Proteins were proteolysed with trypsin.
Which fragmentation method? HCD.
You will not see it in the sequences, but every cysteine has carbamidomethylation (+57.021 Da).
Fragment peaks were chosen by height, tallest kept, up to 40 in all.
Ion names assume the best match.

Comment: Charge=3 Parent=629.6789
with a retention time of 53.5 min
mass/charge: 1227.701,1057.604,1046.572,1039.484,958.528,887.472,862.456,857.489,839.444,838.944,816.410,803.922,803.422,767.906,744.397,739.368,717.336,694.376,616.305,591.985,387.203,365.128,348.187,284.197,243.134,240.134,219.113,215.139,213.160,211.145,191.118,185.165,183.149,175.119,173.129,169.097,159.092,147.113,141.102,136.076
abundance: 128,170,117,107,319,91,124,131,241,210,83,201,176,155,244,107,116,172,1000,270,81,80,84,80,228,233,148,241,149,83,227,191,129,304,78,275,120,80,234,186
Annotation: {"y1": 175.119, "y5": 616.305, "y6": 744.397, "y7": 857.489, "y8": 958.528, "y9": 1057.604, "y11": 1227.701, "y12²⁺": 694.376, "y13²⁺": 767.906, "y14²⁺": 803.422, "y15²⁺": 838.944, "y16²⁺": 887.472, "y16³⁺": 591.985, "b2": 211.145, "b7": 717.336, "a2": 183.149, "internal PA-CO": 141.102, "internal PA": 169.097, "internal LV-CO": 185.165, "internal AF-CO": 191.118, "internal LV": 213.160, "internal TL": 215.139, "internal AF": 219.113, "internal PAA": 240.134, "internal FCG": 365.128, "internal PAAF": 387.203, "y14²⁺ M+1": 803.922, "y15²⁺ M+1": 839.444}
Peptide call: IPAAFCGLVTLKPTQDR 99%
PTMs: only the fixed ones; Molecular formula: C84H139N23O24S; Calculated monoisotopic mass: 1886.0084 Da; Precursor error: +3.4 ppm; Cleavages seen: 13 of 16; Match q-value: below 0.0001; Precursor neutral mass: 1886.015 Da; Residues whose order the peaks leave open: P13-D16